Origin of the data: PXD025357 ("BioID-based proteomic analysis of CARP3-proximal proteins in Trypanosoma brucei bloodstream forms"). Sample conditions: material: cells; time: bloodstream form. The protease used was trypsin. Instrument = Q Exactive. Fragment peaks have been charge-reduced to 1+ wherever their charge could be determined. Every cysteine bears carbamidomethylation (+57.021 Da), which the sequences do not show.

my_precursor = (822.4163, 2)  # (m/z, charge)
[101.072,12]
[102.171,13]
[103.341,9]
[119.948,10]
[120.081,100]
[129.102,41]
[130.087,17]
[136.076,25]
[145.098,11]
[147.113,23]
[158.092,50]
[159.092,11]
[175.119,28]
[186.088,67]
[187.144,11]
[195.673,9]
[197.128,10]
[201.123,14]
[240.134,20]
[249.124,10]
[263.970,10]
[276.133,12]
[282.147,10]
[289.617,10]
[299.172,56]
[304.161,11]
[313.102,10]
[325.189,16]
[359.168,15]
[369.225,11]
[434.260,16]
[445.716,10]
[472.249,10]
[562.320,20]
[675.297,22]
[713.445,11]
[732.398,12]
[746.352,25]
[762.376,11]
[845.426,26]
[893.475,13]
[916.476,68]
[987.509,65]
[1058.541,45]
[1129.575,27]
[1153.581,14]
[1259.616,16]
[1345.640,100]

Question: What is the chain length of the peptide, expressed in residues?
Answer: Residue count: 16.

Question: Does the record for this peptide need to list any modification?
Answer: No, none to report.

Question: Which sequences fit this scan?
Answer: NAISEAAAAVAELEER
Confidence: 99%

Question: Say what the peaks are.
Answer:
158.092	a2
175.119	y1
186.088	b2
201.123	int(IS)
282.147	b3-NH3
299.172	b3
304.161	y2
845.426	y7
916.476	y8
987.509	y9
1058.541	y10
1129.575	y11
1345.640	y13

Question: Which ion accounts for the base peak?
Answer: The peak at m/z 1345.640 belongs to y13, i.e. the last 13 residues (SEAAAAVAELEER), charge 1+.

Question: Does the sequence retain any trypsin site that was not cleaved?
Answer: No site was missed.

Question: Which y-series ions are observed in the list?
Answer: y1, y2, y7, y8, y9, y10, y11 and y13.

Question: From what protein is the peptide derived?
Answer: Leucine-rich repeat protein (LRRP) (TB927.1.4180, Q4GYG0), residues 706 to 721.